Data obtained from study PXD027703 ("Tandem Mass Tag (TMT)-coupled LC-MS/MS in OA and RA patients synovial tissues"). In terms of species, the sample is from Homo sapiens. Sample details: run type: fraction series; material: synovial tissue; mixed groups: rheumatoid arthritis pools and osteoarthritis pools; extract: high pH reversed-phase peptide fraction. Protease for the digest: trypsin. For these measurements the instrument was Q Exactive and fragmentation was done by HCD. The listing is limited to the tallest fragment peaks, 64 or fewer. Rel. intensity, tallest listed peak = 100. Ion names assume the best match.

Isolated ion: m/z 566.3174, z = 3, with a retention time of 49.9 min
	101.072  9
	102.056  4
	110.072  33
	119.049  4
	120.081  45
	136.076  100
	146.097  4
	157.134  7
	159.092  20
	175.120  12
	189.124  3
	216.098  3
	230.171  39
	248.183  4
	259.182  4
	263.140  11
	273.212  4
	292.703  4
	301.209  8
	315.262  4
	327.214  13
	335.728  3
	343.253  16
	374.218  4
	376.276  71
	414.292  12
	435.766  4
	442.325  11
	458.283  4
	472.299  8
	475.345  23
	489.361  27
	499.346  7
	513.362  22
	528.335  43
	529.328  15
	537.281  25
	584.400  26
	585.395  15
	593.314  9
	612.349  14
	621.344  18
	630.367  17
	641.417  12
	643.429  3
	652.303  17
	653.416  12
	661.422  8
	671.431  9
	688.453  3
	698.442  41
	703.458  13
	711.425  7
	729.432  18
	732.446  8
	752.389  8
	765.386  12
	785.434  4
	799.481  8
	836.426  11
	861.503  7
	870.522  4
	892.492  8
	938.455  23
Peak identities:
- 101.072: imm Q
- 136.076: imm Y
- 175.120: y1+
- 230.171: whole tag
- 273.212: a1+
- 301.209: b1+
- 374.218: y3+
- 414.292: b2+
- 528.335: b3+
- 537.281: y4+
- 641.417: b4+
- 652.303: y5+
- 698.442: b5+
- 765.386: y6+
- 836.426: y7+
- 861.503: b6+
Proposed sequence: (tmt)-ALNLGYALDYAQR
Confidence in the match: 0.90
Alternatives: n/a
Elemental formula: C74[13C]4H122N19[15N]O22
Explained intensity: 37%
Bonds covered: 11 of 12
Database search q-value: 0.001
Protein: Collagen alpha-3(VI) chain (COL6A3, P12111)
Observed mass: 1695.930 Da
Order taken from the database: A11-Q12